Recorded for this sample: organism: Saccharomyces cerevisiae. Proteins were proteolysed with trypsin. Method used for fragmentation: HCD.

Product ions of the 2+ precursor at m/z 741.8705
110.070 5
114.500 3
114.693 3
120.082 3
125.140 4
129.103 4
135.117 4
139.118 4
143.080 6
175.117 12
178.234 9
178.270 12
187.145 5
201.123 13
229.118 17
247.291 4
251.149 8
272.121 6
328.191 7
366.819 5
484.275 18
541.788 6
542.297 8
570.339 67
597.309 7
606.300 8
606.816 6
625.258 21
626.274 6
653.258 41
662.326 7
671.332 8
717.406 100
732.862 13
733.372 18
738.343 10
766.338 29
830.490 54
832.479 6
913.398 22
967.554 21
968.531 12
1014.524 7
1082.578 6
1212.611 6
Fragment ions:
175.117  y1 +R
570.339  y5
717.406  y6 +F
830.490  y7 +I
967.554  y8 +H
484.275  y8++
1082.578  y9 +D
541.788  y9++
143.080  b2 +AA
272.121  b3 +E
653.258  b6 +EDH
766.338  b7 +I
913.398  b8 +F
597.309  y10-H2O++
662.326  y11-NH3++
625.258  a6
738.343  a7
732.862  prec-H2O++
251.149  int. HI
110.070  imm. H
120.082  imm. F
Putative peptide: AAEEDHIFPANLR
Confidence: 99%
Calculated mass: 1481.7263 Da | Precursor error: +0.1 ppm | Share of listed intensity explained: 72% | Specificity: one end was not made by the enzyme